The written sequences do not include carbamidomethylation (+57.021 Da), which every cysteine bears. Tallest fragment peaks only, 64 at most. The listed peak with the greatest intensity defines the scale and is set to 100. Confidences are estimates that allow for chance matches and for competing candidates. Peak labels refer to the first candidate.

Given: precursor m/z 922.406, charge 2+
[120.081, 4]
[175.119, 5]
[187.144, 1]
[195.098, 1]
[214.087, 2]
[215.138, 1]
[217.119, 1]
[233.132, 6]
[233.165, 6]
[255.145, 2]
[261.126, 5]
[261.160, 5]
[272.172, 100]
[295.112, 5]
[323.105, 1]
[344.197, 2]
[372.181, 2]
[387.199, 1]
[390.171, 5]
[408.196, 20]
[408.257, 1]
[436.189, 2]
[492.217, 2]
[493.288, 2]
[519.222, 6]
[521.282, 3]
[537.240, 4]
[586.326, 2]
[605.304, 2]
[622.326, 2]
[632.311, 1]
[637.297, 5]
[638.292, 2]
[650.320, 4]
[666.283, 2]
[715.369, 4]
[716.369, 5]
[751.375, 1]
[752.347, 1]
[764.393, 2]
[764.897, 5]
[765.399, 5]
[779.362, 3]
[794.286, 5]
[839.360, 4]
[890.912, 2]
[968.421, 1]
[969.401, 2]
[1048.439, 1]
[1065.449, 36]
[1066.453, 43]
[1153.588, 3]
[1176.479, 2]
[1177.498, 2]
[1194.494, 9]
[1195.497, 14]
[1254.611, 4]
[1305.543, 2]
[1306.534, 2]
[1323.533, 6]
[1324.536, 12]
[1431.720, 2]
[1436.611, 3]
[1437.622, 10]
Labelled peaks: F immonium 120.081, y1 175.119, M[Oxidation]L-CO internal 233.132, a2 233.165, y2-NH3 255.145, M[Oxidation]L internal 261.126, b2 261.160, y2 272.172, FM[Oxidation] internal 295.112, b3-CH4SO 344.197, y3 387.199, M[Oxidation]LE internal 390.171, b3 408.196, a4 493.288, b4 521.282, FM[Oxidation]LE internal 537.240, b5-CH4SO 586.326, a5 622.326, b5-H2O 632.311, y5 637.297, b5 650.320, b6-CH4SO 715.369, a6 751.375, b6 779.362, y7 839.360, y9 1065.449, y9 isotope 1066.453, y10-H2O 1176.479, y10 1194.494, y11 1323.533, y12 1436.611
Putative IDs: {"LFM[Oxidation]LEEPESDSYDPR": 0.99}
Modified residues: oxidation on M3 | Backbone bonds with an ion: 10 of 14 | Protein match: Zinc metalloprotease egy1 (KIW84_032921, A0A9D5B2Z6) | Protein's organism: Pisum sativum | Measured neutral mass: 1842.797 Da | Order not fixed by the main ion series: L1-F2, P7-E8, S9-D10, S11-Y12

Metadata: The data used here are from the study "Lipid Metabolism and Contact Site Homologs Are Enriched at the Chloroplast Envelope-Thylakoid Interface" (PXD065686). The sample material stems from Lathyrus oleraceus. Sample conditions: material: chloroplast membrane fraction; extract: sucrose gradient membrane fraction, in-gel tryptic digest. Proteins were subjected to digestion with trypsin. Measured on Orbitrap Eclipse.